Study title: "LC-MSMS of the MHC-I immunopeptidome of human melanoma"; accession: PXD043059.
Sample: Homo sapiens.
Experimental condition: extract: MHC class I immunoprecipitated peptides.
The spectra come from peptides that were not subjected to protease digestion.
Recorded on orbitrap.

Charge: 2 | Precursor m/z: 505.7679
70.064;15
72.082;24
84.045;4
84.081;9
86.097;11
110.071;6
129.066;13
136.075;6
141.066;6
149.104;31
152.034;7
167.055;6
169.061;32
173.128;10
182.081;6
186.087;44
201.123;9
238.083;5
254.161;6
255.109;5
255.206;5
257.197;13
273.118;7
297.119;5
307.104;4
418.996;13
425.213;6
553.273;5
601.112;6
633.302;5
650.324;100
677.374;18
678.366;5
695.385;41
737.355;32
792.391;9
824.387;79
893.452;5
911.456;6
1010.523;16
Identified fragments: 695.385 = y6; 911.456 = y8 +TD; 201.123 = b2 +VT; 792.391 = b7; 893.452 = b8 +T; 677.374 = y6-H2O; 678.366 = y6-NH3; 173.128 = a2; 1010.523 = parent; 70.064 = Imm-P; 72.082 = Imm-V; 84.081 = Imm-K-NH3; 110.071 = Imm-H
Proposed peptide: VTDPKNHTV
ID confidence: 0.99
PTMs: none | Calculated monoisotopic mass: 1009.5193 Da | Error: +2.0 ppm | Explained intensity: 27% | Taxon: Homo sapiens | Precursor neutral mass: 1009.521 Da
Probably mixed in: GQSSPQRSY/2 at m/z 505.24, with 182.081 = y1; 186.087 = b2; 273.118 = b3; 425.213 = y3; 553.273 = y4; 650.324 = y5; 737.355 = y6; 824.387 = y7